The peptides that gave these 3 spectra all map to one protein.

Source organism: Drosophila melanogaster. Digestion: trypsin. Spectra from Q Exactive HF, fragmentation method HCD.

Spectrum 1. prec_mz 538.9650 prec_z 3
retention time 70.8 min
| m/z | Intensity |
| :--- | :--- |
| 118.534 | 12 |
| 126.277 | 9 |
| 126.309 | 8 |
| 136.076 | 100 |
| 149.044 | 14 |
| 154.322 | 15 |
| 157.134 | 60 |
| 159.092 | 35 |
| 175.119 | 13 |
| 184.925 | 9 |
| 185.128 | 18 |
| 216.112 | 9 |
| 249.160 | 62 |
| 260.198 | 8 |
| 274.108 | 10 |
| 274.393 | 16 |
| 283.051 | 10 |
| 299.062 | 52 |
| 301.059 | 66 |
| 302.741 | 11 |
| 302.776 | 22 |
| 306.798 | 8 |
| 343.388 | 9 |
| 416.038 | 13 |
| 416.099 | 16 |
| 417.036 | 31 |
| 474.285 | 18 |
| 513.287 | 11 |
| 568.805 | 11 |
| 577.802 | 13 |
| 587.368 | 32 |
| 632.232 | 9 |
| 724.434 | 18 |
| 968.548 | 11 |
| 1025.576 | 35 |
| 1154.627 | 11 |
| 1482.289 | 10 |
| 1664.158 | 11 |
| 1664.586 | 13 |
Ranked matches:
1. ALYIEGPFHIWLR (confidence 99%)
Fragment annotation:
136.076 → imm(Y)
157.134 → a2
159.092 → imm(W)
175.119 → y1
185.128 → b2
474.285 → y3
513.287 → y8^2+
568.805 → y9-H2O^2+
577.802 → y9^2+
587.368 → y4
724.434 → y5
968.548 → y7
1025.576 → y8
1154.627 → y9

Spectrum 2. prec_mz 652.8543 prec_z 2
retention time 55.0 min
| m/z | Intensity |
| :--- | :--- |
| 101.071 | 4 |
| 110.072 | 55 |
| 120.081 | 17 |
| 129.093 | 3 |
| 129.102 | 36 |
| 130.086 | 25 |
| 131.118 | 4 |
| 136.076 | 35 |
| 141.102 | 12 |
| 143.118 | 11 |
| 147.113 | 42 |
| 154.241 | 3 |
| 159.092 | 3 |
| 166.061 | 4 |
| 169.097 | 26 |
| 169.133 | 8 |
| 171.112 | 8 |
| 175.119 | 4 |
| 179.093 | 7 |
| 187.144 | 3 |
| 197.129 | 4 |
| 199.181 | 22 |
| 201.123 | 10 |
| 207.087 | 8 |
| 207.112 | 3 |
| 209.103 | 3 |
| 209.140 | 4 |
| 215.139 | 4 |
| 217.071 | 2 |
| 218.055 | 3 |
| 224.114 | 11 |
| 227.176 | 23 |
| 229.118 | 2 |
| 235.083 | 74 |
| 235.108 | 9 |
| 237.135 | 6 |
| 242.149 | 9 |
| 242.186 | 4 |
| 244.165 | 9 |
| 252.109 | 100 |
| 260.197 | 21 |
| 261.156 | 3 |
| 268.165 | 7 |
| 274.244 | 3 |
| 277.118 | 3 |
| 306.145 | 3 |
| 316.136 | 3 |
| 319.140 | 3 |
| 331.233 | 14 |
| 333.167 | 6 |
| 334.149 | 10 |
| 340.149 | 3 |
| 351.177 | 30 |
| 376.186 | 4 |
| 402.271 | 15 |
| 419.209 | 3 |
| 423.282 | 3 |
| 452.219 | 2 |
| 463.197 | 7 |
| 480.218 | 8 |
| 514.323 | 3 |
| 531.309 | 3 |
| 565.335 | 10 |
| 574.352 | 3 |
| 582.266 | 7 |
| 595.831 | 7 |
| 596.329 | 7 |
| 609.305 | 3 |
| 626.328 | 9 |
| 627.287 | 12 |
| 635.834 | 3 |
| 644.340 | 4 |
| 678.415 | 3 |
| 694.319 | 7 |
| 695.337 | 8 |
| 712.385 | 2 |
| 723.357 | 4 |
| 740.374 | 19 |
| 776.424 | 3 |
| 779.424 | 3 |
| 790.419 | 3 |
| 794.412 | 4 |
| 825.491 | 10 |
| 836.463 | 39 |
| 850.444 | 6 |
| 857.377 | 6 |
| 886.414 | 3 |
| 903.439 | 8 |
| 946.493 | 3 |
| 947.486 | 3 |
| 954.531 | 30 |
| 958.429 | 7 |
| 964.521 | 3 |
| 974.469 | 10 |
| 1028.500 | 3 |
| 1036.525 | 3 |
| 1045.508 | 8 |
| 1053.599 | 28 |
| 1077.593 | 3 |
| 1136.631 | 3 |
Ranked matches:
1. NHVEFIYAALK (confidence 99%)
Fragment annotation:
110.072 → imm(H)
120.081 → imm(F)
129.102 → y1-H2O
130.086 → y1-NH3
136.076 → imm(Y)
147.113 → y1
201.123 → int(VE-CO)
207.112 → int(YA-CO)
209.140 → int(HV-CO)
224.114 → a2
229.118 → int(VE)
235.083 → b2-NH3
235.108 → int(YA)
237.135 → int(HV)
242.186 → y2-H2O
252.109 → b2
260.197 → y2
277.118 → int(EF)
306.145 → int(YAA)
331.233 → y3
333.167 → b3-H2O
334.149 → b3-NH3
351.177 → b3
376.186 → int(VEF)
402.271 → y4
452.219 → b7^2+
463.197 → b4-NH3
480.218 → b4
565.335 → y5
595.831 → y10^2+
596.329 → y10^2+ isotope
627.287 → b5
644.340 → p-NH3^2+
678.415 → y6
723.357 → b6-NH3
740.374 → b6
825.491 → y7
886.414 → b7-NH3
903.439 → b7
954.531 → y8
974.469 → b8
1028.500 → b9-NH3
1045.508 → b9
1053.599 → y9

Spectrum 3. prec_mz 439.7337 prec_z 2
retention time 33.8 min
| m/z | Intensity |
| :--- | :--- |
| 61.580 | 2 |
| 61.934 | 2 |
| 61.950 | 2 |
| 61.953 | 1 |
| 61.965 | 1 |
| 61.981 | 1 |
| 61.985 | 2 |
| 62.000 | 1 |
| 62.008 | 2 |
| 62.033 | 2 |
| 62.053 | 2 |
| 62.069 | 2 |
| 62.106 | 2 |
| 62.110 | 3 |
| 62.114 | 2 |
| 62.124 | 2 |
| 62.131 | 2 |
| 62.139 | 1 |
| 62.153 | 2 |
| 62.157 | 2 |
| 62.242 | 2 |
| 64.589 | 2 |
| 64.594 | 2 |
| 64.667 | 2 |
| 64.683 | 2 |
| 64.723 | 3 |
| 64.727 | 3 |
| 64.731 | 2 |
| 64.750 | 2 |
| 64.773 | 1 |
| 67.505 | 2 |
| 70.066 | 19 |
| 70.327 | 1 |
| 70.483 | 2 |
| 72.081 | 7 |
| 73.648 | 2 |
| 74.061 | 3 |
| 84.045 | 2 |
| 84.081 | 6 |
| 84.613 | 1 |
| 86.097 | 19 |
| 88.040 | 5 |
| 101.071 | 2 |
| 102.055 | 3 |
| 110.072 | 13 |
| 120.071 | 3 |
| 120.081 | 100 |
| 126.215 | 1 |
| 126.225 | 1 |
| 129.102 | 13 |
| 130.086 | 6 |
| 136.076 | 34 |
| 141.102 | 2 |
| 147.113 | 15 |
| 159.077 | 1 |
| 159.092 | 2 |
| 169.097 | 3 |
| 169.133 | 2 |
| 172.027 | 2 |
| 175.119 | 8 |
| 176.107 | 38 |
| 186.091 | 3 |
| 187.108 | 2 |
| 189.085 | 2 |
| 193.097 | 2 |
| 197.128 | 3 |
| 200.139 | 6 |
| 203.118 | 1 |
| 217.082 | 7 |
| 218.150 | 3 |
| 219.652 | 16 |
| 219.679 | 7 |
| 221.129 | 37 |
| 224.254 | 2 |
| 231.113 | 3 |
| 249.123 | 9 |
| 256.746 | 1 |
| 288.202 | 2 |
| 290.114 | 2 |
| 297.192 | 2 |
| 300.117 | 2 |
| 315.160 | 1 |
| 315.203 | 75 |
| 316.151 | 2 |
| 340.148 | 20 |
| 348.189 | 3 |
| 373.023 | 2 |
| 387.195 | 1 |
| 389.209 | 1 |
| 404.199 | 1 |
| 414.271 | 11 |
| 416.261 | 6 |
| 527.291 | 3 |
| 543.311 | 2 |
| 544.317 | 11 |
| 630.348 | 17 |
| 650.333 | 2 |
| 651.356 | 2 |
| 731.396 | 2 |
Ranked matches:
1. FTSEVPAK (confidence 99%)
Fragment annotation:
70.066 → imm(P)
72.081 → imm(V)
74.061 → imm(T)
84.045 → imm(E-H2O)
84.081 → imm(K-NH3)
102.055 → imm(E)
120.081 → imm(F)
129.102 → y1-H2O
130.086 → y1-NH3
141.102 → int(PA-CO)
147.113 → y1
169.097 → int(PA)
169.133 → int(VP-CO)
197.128 → int(VP)
200.139 → y2-H2O
217.082 → int(SE)
218.150 → y2
221.129 → a2
231.113 → b2-H2O
249.123 → b2
297.192 → y3-H2O
315.203 → y3
316.151 → int(SEV)
414.271 → y4
543.311 → y5
630.348 → y6
731.396 → y7

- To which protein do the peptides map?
  Evolutionarily conserved signaling intermediate in Toll pathway, mitochondrial (ECSIT, Q9U6M0).

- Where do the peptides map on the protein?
  NHVEFIYAALK (85-95), ALYIEGPFHIWLR (260-272), FTSEVPAK (374-381).

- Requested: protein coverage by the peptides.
  The peptides include 32 of the 409 residues of the protein (8%).